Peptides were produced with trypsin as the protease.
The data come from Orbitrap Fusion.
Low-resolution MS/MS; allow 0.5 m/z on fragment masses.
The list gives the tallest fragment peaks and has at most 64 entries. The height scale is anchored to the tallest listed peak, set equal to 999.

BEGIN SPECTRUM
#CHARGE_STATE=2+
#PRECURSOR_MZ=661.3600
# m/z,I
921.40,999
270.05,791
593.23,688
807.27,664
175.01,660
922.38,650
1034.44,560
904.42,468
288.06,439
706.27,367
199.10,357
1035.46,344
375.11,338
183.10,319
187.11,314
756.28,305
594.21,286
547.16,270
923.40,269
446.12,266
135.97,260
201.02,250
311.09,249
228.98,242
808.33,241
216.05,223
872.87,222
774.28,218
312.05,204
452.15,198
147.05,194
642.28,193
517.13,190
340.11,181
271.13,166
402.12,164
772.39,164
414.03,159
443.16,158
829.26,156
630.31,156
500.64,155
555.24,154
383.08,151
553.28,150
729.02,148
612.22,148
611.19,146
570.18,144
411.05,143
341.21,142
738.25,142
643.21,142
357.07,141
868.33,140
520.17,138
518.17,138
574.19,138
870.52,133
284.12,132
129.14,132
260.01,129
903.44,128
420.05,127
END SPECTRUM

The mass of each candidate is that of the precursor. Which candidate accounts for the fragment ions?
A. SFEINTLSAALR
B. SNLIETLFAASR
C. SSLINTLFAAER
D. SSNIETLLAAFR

Answer C: SSLINTLFAAER.

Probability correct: 99%
Explained peaks:
375.11,y(3)+
446.12,y(4)+
593.23,y(5)+
706.27,y(6)+
807.27,y(7)+
921.40,y(8)+
1034.44,y(9)+
574.19,y(10)++
288.06,b(3)+
357.07,y(3)-H2O+
270.05,b(3)-H2O+
383.08,b(4)-H2O+
147.05,a(2)+
260.01,a(3)+
175.01,y(1)+ or b(2)+
594.21,y(5)+ isotope
808.33,y(7)+ isotope
922.38,y(8)+ isotope
1035.46,y(9)+ isotope